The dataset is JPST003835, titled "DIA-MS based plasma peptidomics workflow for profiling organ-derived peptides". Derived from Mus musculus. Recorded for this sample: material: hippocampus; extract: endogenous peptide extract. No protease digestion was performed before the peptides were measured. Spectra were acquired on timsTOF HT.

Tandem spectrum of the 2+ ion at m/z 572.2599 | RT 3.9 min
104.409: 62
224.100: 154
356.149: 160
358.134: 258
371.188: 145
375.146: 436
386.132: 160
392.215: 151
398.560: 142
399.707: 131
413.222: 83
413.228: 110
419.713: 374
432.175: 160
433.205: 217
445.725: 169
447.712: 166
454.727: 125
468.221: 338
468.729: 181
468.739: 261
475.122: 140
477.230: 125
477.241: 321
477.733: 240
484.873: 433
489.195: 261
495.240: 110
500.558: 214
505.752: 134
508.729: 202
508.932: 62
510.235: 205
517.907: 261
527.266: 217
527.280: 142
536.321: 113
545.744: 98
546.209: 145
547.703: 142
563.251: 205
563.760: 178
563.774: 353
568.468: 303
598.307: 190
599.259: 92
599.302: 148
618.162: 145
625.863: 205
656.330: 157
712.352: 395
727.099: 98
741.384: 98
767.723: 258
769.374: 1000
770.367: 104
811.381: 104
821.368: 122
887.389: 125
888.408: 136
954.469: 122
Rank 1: AGGARGGAGGGPSGD [0.99]
Theoretical neutral mass: 1142.5065 Da
Explained intensity: 33%
Cleavages seen: 9 of 14
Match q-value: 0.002
Ions assigned:
375.146: y4
413.228: b5
432.175: y5
468.221: b13-H2O²⁺
477.230: b13²⁺
489.195: y6
505.752: b14²⁺
510.235: b7-NH3
527.266: b7
546.209: y7
563.251: precursor-H2O²⁺
598.307: b8
712.352: b10
769.374: b11
887.389: y11